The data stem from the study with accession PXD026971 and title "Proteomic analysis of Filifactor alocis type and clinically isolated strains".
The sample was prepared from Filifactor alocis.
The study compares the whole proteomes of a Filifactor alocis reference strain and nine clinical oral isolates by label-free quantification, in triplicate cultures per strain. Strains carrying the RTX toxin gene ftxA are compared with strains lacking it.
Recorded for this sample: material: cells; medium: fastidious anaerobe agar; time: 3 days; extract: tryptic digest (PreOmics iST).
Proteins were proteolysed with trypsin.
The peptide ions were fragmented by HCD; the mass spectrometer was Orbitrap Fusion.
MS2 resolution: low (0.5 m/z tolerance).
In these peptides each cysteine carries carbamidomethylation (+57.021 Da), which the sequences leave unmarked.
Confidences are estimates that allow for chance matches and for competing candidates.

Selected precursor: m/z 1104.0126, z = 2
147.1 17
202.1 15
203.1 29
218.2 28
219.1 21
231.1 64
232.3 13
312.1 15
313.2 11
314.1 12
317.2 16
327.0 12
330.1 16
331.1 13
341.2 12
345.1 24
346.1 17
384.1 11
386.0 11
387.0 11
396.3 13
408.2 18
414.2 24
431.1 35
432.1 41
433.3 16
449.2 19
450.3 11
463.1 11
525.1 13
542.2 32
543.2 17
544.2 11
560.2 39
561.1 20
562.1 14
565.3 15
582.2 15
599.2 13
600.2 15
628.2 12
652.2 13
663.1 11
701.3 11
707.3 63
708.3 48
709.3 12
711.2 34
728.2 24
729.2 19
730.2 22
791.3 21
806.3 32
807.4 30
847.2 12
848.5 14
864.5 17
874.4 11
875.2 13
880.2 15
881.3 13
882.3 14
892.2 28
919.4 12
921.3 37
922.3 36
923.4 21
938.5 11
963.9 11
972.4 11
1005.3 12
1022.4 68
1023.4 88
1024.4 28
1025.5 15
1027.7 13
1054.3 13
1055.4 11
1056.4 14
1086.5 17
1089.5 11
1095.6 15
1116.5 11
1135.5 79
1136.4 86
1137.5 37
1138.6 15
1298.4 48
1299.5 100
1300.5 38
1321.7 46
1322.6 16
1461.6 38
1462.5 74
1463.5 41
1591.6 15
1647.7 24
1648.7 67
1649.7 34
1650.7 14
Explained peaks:
- y1 +K, 147.1
- y2 +A, 218.2
- y3 +V, 317.2
- y4 +N, 431.1
- y5 +E, 560.2
- y6 +F, 707.3
- y7 +V, 806.3
- y8 +D, 921.3
- y9 +T, 1022.4
- y10 +L, 1135.5
- y11 +Y, 1298.4
- y12 +Y, 1461.6
- y14 +GE, 1647.7
- b2 +TE, 231.1
- b3 +N, 345.1
- b4 +S, 432.1
- y9-NH3, 1005.3
- b3-H2O, 327.0
- b6-H2O, 599.2
- b7-H2O, 728.2
- b8-NH3, 892.2
- b9-H2O, 1054.3
- a2, 203.1
- y4-NH3 or b4-H2O, 414.2
- b5-H2O or y5-H2O, 542.2
- b4 isotope, 433.3
Call: TENSQGEYYLTDVFENVAK
Confidence in the match: 99%
Modifications: none; Calculated monoisotopic mass: 2206.0066 Da; Precursor mass error: +1.8 ppm; Matched intensity: 35%; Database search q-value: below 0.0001; From protein: Bifunctional protein GlmU (glmU, D6GSL9); Protein positions: 185-203; Protein's organism: Filifactor alocis; Neutral mass: 2206.011 Da